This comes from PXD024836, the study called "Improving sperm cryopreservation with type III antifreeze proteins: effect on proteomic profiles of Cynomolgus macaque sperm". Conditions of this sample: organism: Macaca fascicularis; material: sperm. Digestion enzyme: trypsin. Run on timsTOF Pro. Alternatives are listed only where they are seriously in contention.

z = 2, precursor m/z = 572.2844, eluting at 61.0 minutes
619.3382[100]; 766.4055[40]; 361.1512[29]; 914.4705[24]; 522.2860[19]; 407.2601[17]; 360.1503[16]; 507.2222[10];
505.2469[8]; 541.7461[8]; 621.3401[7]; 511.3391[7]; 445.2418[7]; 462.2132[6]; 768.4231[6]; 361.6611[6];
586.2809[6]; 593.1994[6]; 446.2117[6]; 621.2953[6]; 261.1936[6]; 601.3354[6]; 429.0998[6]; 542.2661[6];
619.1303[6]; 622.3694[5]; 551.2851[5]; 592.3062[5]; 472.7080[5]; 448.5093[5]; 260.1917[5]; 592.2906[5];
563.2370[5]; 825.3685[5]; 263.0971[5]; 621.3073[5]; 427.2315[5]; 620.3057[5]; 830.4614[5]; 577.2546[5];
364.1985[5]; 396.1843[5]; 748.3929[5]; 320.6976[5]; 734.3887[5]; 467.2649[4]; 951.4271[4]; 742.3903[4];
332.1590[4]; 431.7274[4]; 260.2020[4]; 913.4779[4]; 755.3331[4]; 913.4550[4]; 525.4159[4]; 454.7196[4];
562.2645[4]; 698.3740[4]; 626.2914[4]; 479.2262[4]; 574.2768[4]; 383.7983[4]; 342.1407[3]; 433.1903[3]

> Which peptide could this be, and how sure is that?
ETFFPDFIK
Conf.: 0.99

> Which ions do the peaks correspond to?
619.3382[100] y5; 766.4055[40] y6; 361.1512[29] n/a; 914.4705[24] n/a; 522.2860[19] y4; 407.2601[17] y3; 360.1503[16] b3-H2O; 507.2222[10] b4-H2O;
505.2469[8] n/a; 541.7461[8] n/a; 621.3401[7] n/a; 511.3391[7] n/a; 445.2418[7] n/a; 462.2132[6] n/a; 768.4231[6] n/a; 361.6611[6] n/a;
586.2809[6] n/a; 593.1994[6] n/a; 446.2117[6] n/a; 621.2953[6] n/a; 261.1936[6] n/a; 601.3354[6] n/a; 429.0998[6] n/a; 542.2661[6] n/a;
619.1303[6] n/a; 622.3694[5] n/a; 551.2851[5] n/a; 592.3062[5] n/a; 472.7080[5] n/a; 448.5093[5] n/a; 260.1917[5] y2; 592.2906[5] n/a;
563.2370[5] n/a; 825.3685[5] n/a; 263.0971[5] internal DF; 621.3073[5] n/a; 427.2315[5] n/a; 620.3057[5] n/a; 830.4614[5] n/a; 577.2546[5] n/a;
364.1985[5] n/a; 396.1843[5] internal TFF; 748.3929[5] y6-H2O; 320.6976[5] n/a; 734.3887[5] n/a; 467.2649[4] n/a; 951.4271[4] n/a; 742.3903[4] n/a;
332.1590[4] n/a; 431.7274[4] n/a; 260.2020[4] n/a; 913.4779[4] y7; 755.3331[4] n/a; 913.4550[4] n/a; 525.4159[4] n/a; 454.7196[4] n/a;
562.2645[4] n/a; 698.3740[4] n/a; 626.2914[4] n/a; 479.2262[4] n/a; 574.2768[4] n/a; 383.7983[4] n/a; 342.1407[3] n/a; 433.1903[3] n/a

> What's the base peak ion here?
That's y5 at m/z 619.3382, in other words the last 5 residues (PDFIK), charge 1+.